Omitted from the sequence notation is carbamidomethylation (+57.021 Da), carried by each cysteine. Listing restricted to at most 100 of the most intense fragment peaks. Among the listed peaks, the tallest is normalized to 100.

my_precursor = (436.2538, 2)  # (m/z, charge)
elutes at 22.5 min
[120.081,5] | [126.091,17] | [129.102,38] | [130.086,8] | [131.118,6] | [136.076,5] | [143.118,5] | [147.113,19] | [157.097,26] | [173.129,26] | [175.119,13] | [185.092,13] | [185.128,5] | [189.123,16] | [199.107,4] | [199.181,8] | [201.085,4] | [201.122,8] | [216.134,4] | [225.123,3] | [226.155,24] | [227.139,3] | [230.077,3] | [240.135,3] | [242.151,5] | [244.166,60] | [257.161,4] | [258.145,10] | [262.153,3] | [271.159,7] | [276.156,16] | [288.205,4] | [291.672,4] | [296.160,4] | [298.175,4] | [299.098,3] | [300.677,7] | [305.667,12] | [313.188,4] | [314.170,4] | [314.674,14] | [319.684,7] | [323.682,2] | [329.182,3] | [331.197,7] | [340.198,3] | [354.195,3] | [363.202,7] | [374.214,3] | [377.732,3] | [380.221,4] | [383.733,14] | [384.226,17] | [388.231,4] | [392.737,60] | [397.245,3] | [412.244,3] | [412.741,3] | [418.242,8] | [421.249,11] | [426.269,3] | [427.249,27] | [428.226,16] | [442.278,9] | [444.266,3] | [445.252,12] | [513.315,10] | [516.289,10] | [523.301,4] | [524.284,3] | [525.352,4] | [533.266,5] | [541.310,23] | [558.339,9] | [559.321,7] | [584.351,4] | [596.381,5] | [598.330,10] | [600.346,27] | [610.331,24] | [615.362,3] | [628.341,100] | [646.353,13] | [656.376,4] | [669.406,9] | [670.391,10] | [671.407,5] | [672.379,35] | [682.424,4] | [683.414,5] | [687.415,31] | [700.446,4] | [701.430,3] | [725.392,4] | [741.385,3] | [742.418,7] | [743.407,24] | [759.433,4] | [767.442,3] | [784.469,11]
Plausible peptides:
1. SPSRLSPK (prob. 99%)
Mods: none
Bonds covered: 6 of 7
Residues the ladder does not order: S3-R4
Fragment assignments: y_1-18 (129.102), y_1-17 (130.086), y_1 (147.113), a_2 (157.097), internal LS-28 (173.129), b_2 (185.092), internal LS (201.122), y_2-18 (226.155), y_2-17 (227.139), y_2 (244.166), b_5-18^2+ (262.153), b_5^2+ (271.159), internal LSP (298.175), b_6-18^2+ (305.667), y_3-18 (313.188), y_3-17 (314.170), b_6^2+ (314.674), y_3 (331.197), b_7-18^2+ (354.195), b_7^2+ (363.202), y_7-18^2+ (383.733), y_7-17^2+ (384.226), y_7^2+ (392.737), y_4-18 (426.269), parent-18^2+ (427.249), b_4 (428.226), a_5 (513.315), b_5-18 (523.301), b_5-17 (524.284), b_5 (541.310), a_6 (600.346), b_6-18 (610.331), b_6 (628.341), y_6-18 (669.406), y_6-17 (670.391), y_6 (687.415), b_7 (725.392), y_7-17 (767.442), y_7 (784.469)

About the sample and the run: Sample conditions: run type: standard. Precursors were fragmented using HCD. No biological sample was used; the peptides were synthesised.